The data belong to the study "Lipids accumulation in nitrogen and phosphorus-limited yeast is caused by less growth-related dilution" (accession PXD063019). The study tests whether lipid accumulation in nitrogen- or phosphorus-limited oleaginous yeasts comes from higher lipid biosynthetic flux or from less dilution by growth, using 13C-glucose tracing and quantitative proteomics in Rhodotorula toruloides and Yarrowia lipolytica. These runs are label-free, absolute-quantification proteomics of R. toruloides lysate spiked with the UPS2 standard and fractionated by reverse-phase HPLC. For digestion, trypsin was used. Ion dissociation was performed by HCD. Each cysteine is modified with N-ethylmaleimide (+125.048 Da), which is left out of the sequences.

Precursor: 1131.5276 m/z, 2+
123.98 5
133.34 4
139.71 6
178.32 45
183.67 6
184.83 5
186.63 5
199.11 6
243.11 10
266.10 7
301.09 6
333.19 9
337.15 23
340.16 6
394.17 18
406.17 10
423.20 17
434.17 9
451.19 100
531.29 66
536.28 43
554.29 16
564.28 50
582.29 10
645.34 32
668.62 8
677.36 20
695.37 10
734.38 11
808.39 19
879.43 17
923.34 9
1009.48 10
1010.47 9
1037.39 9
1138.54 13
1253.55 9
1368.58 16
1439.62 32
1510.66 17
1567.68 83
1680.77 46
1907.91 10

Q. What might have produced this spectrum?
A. EPQGGILGAADDQMAYNPTWK
Estimated confidence: 99%
Could also be: none found

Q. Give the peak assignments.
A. {"a2": 199.11, "internal QGG": 243.11, "y2": 333.19, "b3-H2O": 337.15, "internal PQGG": 340.16, "b4-H2O": 394.17, "b5-H2O": 451.19, "y4": 531.29, "a6": 554.29, "b6-H2O": 564.28, "b6": 582.29, "y5": 645.34, "b7-H2O": 677.36, "b7": 695.37, "b8-H2O": 734.38, "y6": 808.39, "y7": 879.43, "b11": 1009.48, "y8": 1010.47, "y9": 1138.54, "y10": 1253.55, "y11": 1368.58, "y12": 1439.62, "y13": 1510.66, "y14": 1567.68, "y15": 1680.77, "y18": 1907.91}

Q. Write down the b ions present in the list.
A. b6, b7 and b11.

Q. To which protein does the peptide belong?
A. AGC/Akt protein kinase (FGENESH: predicted gene_6.376, A0A0K3CF61, Rhodotorula toruloides), residues 290 to 310.

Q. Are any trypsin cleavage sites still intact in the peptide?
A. The peptide contains none.